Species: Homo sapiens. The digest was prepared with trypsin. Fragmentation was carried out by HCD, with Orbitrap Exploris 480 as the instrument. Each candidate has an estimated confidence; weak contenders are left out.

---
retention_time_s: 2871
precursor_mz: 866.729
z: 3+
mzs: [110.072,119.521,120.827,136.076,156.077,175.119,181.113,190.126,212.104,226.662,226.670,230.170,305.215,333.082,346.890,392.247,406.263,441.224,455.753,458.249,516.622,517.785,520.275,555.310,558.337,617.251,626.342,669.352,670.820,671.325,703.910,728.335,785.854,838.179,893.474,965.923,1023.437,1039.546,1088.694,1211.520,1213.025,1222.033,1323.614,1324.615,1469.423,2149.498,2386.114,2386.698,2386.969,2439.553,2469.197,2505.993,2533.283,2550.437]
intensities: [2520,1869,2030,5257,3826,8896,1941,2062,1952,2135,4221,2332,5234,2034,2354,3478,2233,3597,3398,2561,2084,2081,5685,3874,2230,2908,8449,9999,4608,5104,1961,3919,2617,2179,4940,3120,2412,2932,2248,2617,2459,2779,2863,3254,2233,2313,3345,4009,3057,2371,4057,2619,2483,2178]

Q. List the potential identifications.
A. (tmtpro)-SYNPFDDDGEDEGARPAPWR (99%)

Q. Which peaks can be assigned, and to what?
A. 136.076 is imm(Y) | 175.119 is y1 | 212.104 is int. NP | 305.215 is intact tag | 392.247 is b1 | 441.224 is y3-17 | 455.753 is y8^2 | 458.249 is y3 | 520.275 is y9^2 | 555.310 is b2 | 626.342 is y5 | 669.352 is b3 | 670.820 is y12^2 | 671.325 is y12^2 iso1 | 728.335 is y13^2 | 785.854 is y14^2 | 893.474 is y8-17 | 1039.546 is y9 | 1323.614 is y12-17 | 1324.615 is y12-17 iso1

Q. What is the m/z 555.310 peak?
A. m/z 555.310 represents b2, namely the first 2 residues (SY), charge 1+.

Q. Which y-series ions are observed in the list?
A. y1, y3, y5, y8, y9, y12, y13 and y14.

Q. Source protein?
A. Synaptosomal-associated protein 29 (SNAP29, O95721), residues 7 to 26.